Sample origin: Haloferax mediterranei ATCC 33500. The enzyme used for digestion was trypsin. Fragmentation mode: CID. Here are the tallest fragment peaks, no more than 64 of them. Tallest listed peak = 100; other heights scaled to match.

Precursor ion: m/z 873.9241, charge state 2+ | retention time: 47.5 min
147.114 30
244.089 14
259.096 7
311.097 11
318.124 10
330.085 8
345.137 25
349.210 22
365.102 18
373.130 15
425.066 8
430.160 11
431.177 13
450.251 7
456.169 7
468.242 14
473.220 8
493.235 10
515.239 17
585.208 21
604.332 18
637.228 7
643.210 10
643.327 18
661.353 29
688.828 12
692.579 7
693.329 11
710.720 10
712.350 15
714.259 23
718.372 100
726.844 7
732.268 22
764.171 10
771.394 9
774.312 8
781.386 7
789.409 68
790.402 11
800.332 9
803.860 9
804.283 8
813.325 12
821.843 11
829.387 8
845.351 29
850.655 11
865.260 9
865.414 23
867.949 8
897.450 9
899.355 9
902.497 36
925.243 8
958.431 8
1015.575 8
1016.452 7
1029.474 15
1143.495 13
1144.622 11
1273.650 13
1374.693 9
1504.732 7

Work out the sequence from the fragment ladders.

At charge 2+, a precursor m/z of 873.9241 gives a neutral mass of 1745.834 Da.

y series | from C-terminus | start H2O + H+ (19.018):
y1 147.114: +128.096 = K
y3 349.210: +202.096 = a gap consistent with A + M, or T + T
y4 450.251: +101.041 = T
y6 604.332: +154.081 = a gap consistent with G + P
y7 661.353: +57.021 = G
y8 718.372: +57.019 = G
y9 789.409: +71.037 = A
y10 902.497: +113.088 = L/I
y11 1015.575: +113.078 = L/I
y12 1144.622: +129.047 = E
y13 1273.650: +129.028 = E
y14 1374.693: +101.043 = T
Remaining mass between the last y ion and MH+: 372.15 = tentatively W + W

b series, read from the N-terminus, starting from a proton (1.007):
b ion 244.089: +243.082 = a gap consistent with D + Q, or E + N, or G + W
b ion 373.130: +129.041 = E
b ion 732.268: +359.138 = an unresolved gap
b ion 845.351: +113.083 = L/I
b ion 958.431: +113.080 = L/I
b ion 1029.474: +71.043 = A

These singly charged ions give only part of the sequence: <gap 243.082>ETEELLAGG<gap 154.081>T<gap 202.096>K. Leu and Ile weigh the same, so both are written L.

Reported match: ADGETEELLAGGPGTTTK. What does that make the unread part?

ADG weighs 243.086, for the gap of 243.082.
PG weighs 154.074, for the gap of 154.081.
TT weighs 202.095, for the gap of 202.096.
Calculated mass 1745.832 Da; observed 1745.834 Da.

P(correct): 99%
Assigned peaks: 147.114 [y1] | 244.089 [b3] | 349.210 [y3] | 373.130 [b4] | 450.251 [y4] | 456.169 [b5-H2O] | 473.220 [TEEL internal] | 585.208 [b6-H2O] | 604.332 [y6] | 661.353 [y7] | 714.259 [b7-H2O] | 718.372 [y8] | 732.268 [b7] | 771.394 [y9-H2O] | 789.409 [y9] | 829.387 [y17-H2O 2+] | 845.351 [b8] | 865.414 [precursor-NH3 2+] | 902.497 [y10] | 958.431 [b9] | 1015.575 [y11] | 1029.474 [b10] | 1143.495 [b12] | 1144.622 [y12] | 1273.650 [y13] | 1374.693 [y14]